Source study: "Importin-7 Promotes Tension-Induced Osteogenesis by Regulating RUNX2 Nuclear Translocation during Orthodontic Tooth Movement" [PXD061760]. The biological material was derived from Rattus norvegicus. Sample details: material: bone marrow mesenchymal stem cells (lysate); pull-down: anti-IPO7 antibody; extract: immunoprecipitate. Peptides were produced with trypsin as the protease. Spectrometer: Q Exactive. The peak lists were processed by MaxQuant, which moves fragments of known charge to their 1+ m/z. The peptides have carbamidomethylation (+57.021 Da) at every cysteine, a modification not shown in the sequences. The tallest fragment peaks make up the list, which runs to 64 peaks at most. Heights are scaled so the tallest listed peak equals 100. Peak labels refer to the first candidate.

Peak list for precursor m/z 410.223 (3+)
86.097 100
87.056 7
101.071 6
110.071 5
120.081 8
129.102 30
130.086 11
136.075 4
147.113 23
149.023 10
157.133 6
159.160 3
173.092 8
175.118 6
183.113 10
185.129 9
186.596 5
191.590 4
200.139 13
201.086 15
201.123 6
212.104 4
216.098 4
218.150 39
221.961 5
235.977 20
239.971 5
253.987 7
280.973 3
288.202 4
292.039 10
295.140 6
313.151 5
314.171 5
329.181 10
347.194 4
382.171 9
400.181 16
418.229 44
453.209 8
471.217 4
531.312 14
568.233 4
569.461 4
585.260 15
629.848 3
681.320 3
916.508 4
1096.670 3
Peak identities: [(147.113, "y1"), (218.150, "y2"), (347.194, "y3"), (418.229, "y4"), (531.312, "y5"), (916.508, "y9"), (313.151, "b3"), (400.181, "b4"), (471.217, "b5"), (585.260, "b6"), (129.102, "y1-18"), (130.086, "y1-17"), (200.139, "y2-18"), (201.123, "y2-17"), (329.181, "y3-18"), (295.140, "b3-18"), (382.171, "b4-18"), (453.209, "b5-18"), (568.233, "b6-17"), (681.320, "b7-17"), (157.133, "internal LA-28"), (173.092, "internal AE-28"), (185.129, "internal LA"), (201.086, "internal AE"), (216.098, "internal SQ"), (314.171, "internal LAE"), (86.097, "immonium L/I"), (87.056, "immonium N"), (101.071, "immonium Q")]
Top candidate: PSQSANLLAEAK [confident, 99%]
Modifications: none; Formula: C52H89N15O19; Calculated monoisotopic mass: 1227.6459 Da; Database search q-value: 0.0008; Termini: one end was not made by the enzyme